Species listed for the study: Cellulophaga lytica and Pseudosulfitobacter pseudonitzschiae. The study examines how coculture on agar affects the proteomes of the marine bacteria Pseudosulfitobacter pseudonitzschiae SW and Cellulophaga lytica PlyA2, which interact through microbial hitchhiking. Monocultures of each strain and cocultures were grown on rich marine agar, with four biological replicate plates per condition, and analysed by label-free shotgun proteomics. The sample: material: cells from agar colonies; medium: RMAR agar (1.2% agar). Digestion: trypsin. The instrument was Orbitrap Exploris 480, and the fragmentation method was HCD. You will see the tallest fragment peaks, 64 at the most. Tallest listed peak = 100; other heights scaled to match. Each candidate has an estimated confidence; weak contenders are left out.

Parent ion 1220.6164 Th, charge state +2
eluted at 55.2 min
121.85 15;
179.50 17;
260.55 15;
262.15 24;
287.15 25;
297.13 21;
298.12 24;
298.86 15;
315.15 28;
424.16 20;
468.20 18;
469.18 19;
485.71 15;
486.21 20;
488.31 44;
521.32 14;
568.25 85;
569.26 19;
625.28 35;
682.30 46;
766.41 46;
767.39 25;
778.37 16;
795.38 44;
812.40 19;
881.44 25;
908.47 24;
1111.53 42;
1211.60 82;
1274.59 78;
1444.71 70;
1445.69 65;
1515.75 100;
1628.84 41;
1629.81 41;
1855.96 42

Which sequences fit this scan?
1) QWGNVGGLIAGLYTEDYDLISR - 0.99

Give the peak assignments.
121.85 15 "n/a";
179.50 17 "n/a";
260.55 15 "n/a";
262.15 24 "y2";
287.15 25 "a2";
297.13 21 "b2-18";
298.12 24 "b2-17";
298.86 15 "n/a";
315.15 28 "b2";
424.16 20 "n/a";
468.20 18 "b4-18";
469.18 19 "b4-17";
485.71 15 "n/a";
486.21 20 "b4";
488.31 44 "y4";
521.32 14 "n/a";
568.25 85 "b5-17";
569.26 19 "n/a";
625.28 35 "b6-17";
682.30 46 "b7-17";
766.41 46 "y6";
767.39 25 "n/a";
778.37 16 "n/a";
795.38 44 "b8-17";
812.40 19 "b8";
881.44 25 "y7";
908.47 24 "b9-17";
1111.53 42 "y9";
1211.60 82 "p-18^2";
1274.59 78 "y10";
1444.71 70 "y12";
1445.69 65 "n/a";
1515.75 100 "y13";
1628.84 41 "y14";
1629.81 41 "n/a";
1855.96 42 "y17"